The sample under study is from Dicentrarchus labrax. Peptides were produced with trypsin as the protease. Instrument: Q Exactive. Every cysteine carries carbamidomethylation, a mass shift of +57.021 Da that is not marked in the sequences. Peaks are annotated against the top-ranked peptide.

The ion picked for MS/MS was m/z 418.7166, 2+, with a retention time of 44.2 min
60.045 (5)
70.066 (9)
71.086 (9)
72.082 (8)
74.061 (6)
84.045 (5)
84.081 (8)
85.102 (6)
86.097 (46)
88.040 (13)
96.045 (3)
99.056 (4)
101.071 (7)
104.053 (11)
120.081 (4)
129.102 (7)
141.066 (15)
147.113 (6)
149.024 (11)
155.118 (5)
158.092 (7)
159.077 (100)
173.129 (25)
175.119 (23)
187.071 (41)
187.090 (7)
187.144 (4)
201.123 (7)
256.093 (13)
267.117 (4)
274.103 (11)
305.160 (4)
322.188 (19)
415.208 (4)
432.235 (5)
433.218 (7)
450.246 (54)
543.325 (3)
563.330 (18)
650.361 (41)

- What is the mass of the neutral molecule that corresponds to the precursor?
  Take the m/z, subtract 1.00728, multiply what remains by 2, and you get 835.419 Da.

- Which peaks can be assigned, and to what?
  159.077 = a(2)+, 450.246 = y(3)+, 86.097 = imm. L/I, 187.071 = b(2)+, 650.361 = y(5)+, 173.129 = SI-CO internal, 175.119 = y(1)+, 322.188 = y(2)+, 563.330 = y(4)+, 88.040 = a(1)+, 256.093 = b(3)-H2O+, 274.103 = b(3)+, 158.092 = y(1)-NH3+, 201.123 = SI internal, 101.071 = imm. Q, 433.218 = y(3)-NH3+, 432.235 = y(3)-H2O+, 60.045 = imm. S, 84.045 = imm. Q-NH3, 120.081 = imm. F, 305.160 = y(2)-NH3+

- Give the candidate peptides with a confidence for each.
  DASIQFR (high)